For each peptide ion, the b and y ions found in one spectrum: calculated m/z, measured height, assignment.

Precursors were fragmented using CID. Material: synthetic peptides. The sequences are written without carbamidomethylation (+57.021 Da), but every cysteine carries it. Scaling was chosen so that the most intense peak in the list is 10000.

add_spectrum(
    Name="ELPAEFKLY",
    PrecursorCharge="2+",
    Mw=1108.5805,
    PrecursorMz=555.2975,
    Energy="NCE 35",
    data=[
    (182.08, 900, "y(1)"),
    (243.13, 1100, "b(2)"),
    (295.17, 500, "y(2)"),
    (423.26, 1100, "y(3)"),
    (434.23, 10000, "y(7)^2+"),
    (464.76, 500, "b(8)^2+"),
    (540.27, 300, "b(5)"),
    (570.33, 1500, "y(4)"),
    (687.33, 200, "b(6)"),
    (699.37, 400, "y(5)"),
    (770.41, 200, "y(6)"),
    (815.43, 400, "b(7)"),
    (867.46, 3401, "y(7)"),
    (928.51, 800, "b(8)")
]
)

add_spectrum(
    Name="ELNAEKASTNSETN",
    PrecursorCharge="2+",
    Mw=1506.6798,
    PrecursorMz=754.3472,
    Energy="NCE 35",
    data=[
    (234.11, 1506, "y(2)"),
    (357.18, 411, "b(3)"),
    (363.15, 274, "y(3)"),
    (428.21, 548, "b(4)"),
    (450.18, 1644, "y(4)"),
    (529.76, 274, "b(10)^2+"),
    (557.26, 1644, "b(5)"),
    (564.23, 1644, "y(5)"),
    (576.26, 137, "y(11)^2+"),
    (633.28, 1506, "y(12)^2+"),
    (637.80, 1644, "b(12)^2+"),
    (665.27, 6440, "y(6)"),
    (685.35, 1096, "b(6)"),
    (688.32, 10000, "b(13)^2+"),
    (689.83, 411, "y(13)^2+"),
    (823.34, 1644, "y(8)"),
    (843.42, 3152, "b(8)"),
    (944.47, 1506, "b(9)"),
    (951.44, 2603, "y(9)"),
    (1058.51, 3152, "b(10)"),
    (1080.48, 1781, "y(10)"),
    (1145.54, 1096, "b(11)"),
    (1151.52, 822, "y(11)"),
    (1265.56, 685, "y(12)"),
    (1274.59, 4521, "b(12)"),
    (1375.63, 685, "b(13)")
]
)

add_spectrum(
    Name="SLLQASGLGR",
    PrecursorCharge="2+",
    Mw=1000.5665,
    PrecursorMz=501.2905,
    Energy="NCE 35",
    data=[
    (175.12, 200, "y(1)"),
    (201.12, 2600, "b(2)"),
    (232.14, 1700, "y(2)"),
    (314.21, 2600, "b(3)"),
    (345.22, 1300, "y(3)"),
    (401.23, 10000, "y(8)^2+"),
    (402.25, 4099, "y(4)"),
    (442.27, 2000, "b(4)"),
    (457.77, 200, "y(9)^2+"),
    (489.28, 5898, "y(5)"),
    (513.30, 1700, "b(5)"),
    (560.32, 7700, "y(6)"),
    (600.34, 1899, "b(6)"),
    (657.36, 400, "b(7)"),
    (688.37, 6899, "y(7)"),
    (770.44, 1400, "b(8)"),
    (801.46, 3401, "y(8)"),
    (827.46, 300, "b(9)")
]
)

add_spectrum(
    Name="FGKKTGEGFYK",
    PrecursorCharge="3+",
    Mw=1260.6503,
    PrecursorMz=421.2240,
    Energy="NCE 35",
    data=[
    (147.11, 1936, "y(1)"),
    (205.10, 968, "b(2)"),
    (231.15, 323, "b(4)^2+"),
    (310.18, 2903, "y(2)"),
    (322.16, 4517, "y(5)^2+"),
    (333.19, 323, "b(3)"),
    (350.67, 1613, "y(6)^2+"),
    (374.70, 1613, "b(7)^2+"),
    (401.19, 1613, "y(7)^2+"),
    (403.21, 4517, "b(8)^2+"),
    (461.29, 645, "b(4)"),
    (465.24, 1290, "y(8)^2+"),
    (476.75, 968, "b(9)^2+"),
    (514.27, 1936, "y(4)"),
    (529.29, 2903, "y(9)^2+"),
    (557.80, 5483, "y(10)^2+"),
    (558.28, 10000, "b(10)^2+"),
    (562.33, 645, "b(5)"),
    (643.31, 968, "y(5)"),
    (700.33, 968, "y(6)"),
    (801.38, 645, "y(7)"),
    (929.47, 323, "y(8)")
]
)

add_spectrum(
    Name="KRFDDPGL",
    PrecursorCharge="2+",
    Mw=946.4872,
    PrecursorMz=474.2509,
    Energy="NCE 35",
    data=[
    (189.12, 200, "y(2)"),
    (286.18, 7402, "y(3)"),
    (380.19, 100, "b(6)^2+"),
    (401.20, 800, "y(4)"),
    (408.70, 1600, "b(7)^2+"),
    (547.30, 1200, "b(4)"),
    (662.33, 10000, "b(5)"),
    (663.30, 2600, "y(6)"),
    (816.40, 200, "b(7)"),
    (819.40, 100, "y(7)")
]
)

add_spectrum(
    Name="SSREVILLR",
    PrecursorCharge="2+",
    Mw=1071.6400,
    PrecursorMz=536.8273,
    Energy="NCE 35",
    data=[
    (175.12, 7715, "y(1)"),
    (257.69, 571, "y(4)^2+"),
    (280.15, 571, "b(5)^2+"),
    (288.20, 3428, "y(2)"),
    (331.17, 2285, "b(3)"),
    (336.69, 571, "b(6)^2+"),
    (371.74, 1143, "y(6)^2+"),
    (393.23, 857, "b(7)^2+"),
    (401.29, 4570, "y(3)"),
    (449.77, 3999, "b(8)^2+"),
    (460.22, 1714, "b(4)"),
    (493.31, 3428, "y(8)^2+"),
    (514.37, 9429, "y(4)"),
    (559.28, 2285, "b(5)"),
    (613.44, 6284, "y(5)"),
    (672.37, 6001, "b(6)"),
    (742.48, 7715, "y(6)"),
    (785.45, 8857, "b(7)"),
    (898.58, 10000, "y(7)")
]
)

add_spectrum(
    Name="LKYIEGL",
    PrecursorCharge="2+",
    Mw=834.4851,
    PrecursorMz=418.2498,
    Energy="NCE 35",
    data=[
    (132.10, 1200, "y(1)"),
    (189.12, 2800, "y(2)"),
    (242.19, 5601, "b(2)"),
    (318.17, 2800, "y(3)"),
    (352.70, 700, "b(6)^2+"),
    (361.71, 300, "y(6)^2+"),
    (405.25, 600, "b(3)"),
    (431.25, 400, "y(4)"),
    (518.33, 3601, "b(4)"),
    (594.31, 10000, "y(5)"),
    (647.38, 4800, "b(5)"),
    (704.40, 2100, "b(6)"),
    (722.41, 1899, "y(6)")
]
)

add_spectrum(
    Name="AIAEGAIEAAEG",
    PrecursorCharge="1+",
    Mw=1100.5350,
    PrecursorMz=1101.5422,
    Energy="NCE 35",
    data=[
    (442.23, 100, "b(5)"),
    (513.27, 500, "b(6)"),
    (589.28, 100, "y(6)"),
    (626.35, 1100, "b(7)"),
    (717.34, 100, "y(8)"),
    (755.39, 1500, "b(8)"),
    (826.43, 4199, "b(9)"),
    (846.38, 300, "y(9)"),
    (897.47, 6602, "b(10)"),
    (917.42, 500, "y(10)"),
    (1026.51, 10000, "b(11)")
]
)

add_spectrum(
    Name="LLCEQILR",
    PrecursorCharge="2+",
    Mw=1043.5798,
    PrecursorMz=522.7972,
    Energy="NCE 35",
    data=[
    (175.12, 700, "y(1)"),
    (227.18, 1801, "b(2)"),
    (288.20, 1300, "y(2)"),
    (387.21, 1300, "b(3)"),
    (401.29, 1300, "y(3)"),
    (409.71, 5898, "y(6)^2+"),
    (466.26, 1600, "y(7)^2+"),
    (516.25, 200, "b(4)"),
    (529.35, 900, "y(4)"),
    (644.31, 400, "b(5)"),
    (658.39, 2900, "y(5)"),
    (757.39, 900, "b(6)"),
    (818.42, 10000, "y(6)"),
    (870.48, 1100, "b(7)"),
    (931.50, 300, "y(7)")
]
)

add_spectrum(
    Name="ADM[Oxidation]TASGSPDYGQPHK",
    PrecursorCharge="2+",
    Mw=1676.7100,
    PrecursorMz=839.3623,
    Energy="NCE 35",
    data=[
    (284.17, 300, "y(2)"),
    (334.11, 400, "b(3)"),
    (381.22, 3101, "y(3)"),
    (435.15, 400, "b(4)"),
    (471.23, 300, "y(8)^2+"),
    (506.19, 1000, "b(5)"),
    (509.28, 200, "y(4)"),
    (514.74, 200, "y(9)^2+"),
    (543.25, 300, "y(10)^2+"),
    (566.30, 2100, "y(5)"),
    (586.77, 100, "y(11)^2+"),
    (593.22, 700, "b(6)"),
    (622.29, 100, "y(12)^2+"),
    (650.24, 500, "b(7)"),
    (672.81, 400, "y(13)^2+"),
    (729.37, 4900, "y(6)"),
    (737.28, 3000, "b(8)"),
    (746.33, 3501, "y(14)^2+"),
    (766.31, 400, "b(15)^2+"),
    (803.84, 400, "y(15)^2+"),
    (844.39, 100, "y(7)"),
    (941.45, 10000, "y(8)"),
    (949.36, 1000, "b(10)"),
    (1028.48, 2200, "y(9)"),
    (1085.50, 4600, "y(10)"),
    (1112.42, 800, "b(11)"),
    (1169.44, 300, "b(12)"),
    (1172.53, 6802, "y(11)"),
    (1243.57, 1400, "y(12)"),
    (1297.50, 1600, "b(13)"),
    (1344.62, 800, "y(13)"),
    (1531.61, 400, "b(15)")
]
)

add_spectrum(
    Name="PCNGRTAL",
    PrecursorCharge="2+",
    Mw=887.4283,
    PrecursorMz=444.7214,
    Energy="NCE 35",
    data=[
    (132.10, 100, "y(1)"),
    (203.14, 100, "y(2)"),
    (230.65, 200, "y(4)^2+"),
    (258.09, 3799, "b(2)"),
    (259.16, 400, "y(5)^2+"),
    (293.13, 600, "b(5)^2+"),
    (343.66, 700, "b(6)^2+"),
    (372.13, 700, "b(3)"),
    (379.17, 4399, "b(7)^2+"),
    (396.20, 1200, "y(7)^2+"),
    (429.16, 600, "b(4)"),
    (460.29, 200, "y(4)"),
    (517.31, 2000, "y(5)"),
    (585.26, 500, "b(5)"),
    (631.35, 10000, "y(6)"),
    (686.30, 200, "b(6)"),
    (757.34, 500, "b(7)"),
    (791.38, 3799, "y(7)")
]
)

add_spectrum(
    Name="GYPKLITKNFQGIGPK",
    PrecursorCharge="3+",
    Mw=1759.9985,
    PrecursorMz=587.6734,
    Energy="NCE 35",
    data=[
    (221.09, 286, "b(2)"),
    (301.19, 571, "y(3)"),
    (430.73, 286, "y(8)^2+"),
    (471.29, 1143, "y(5)"),
    (494.78, 286, "y(9)^2+"),
    (545.31, 1143, "y(10)^2+"),
    (559.32, 571, "b(5)"),
    (599.35, 571, "y(6)"),
    (601.85, 1143, "y(11)^2+"),
    (658.39, 4571, "y(12)^2+"),
    (672.41, 571, "b(6)"),
    (722.44, 2571, "y(13)^2+"),
    (746.42, 2000, "y(7)"),
    (759.43, 286, "b(14)^2+"),
    (770.96, 10000, "y(14)^2+"),
    (773.46, 857, "b(7)"),
    (860.46, 2856, "y(8)"),
    (901.55, 571, "b(8)")
]
)

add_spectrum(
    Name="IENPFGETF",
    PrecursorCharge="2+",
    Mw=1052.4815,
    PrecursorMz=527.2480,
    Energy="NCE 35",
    data=[
    (166.09, 4099, "y(1)"),
    (243.13, 1600, "b(2)"),
    (267.13, 7202, "y(2)"),
    (357.18, 7500, "b(3)"),
    (396.18, 1200, "y(3)"),
    (453.20, 5498, "y(4)"),
    (454.23, 3201, "b(4)"),
    (600.27, 1500, "y(5)"),
    (601.30, 5698, "b(5)"),
    (658.32, 1400, "b(6)"),
    (697.32, 10000, "y(6)"),
    (787.36, 8599, "b(7)"),
    (811.36, 200, "y(7)"),
    (888.41, 7300, "b(8)"),
    (940.40, 400, "y(8)")
]
)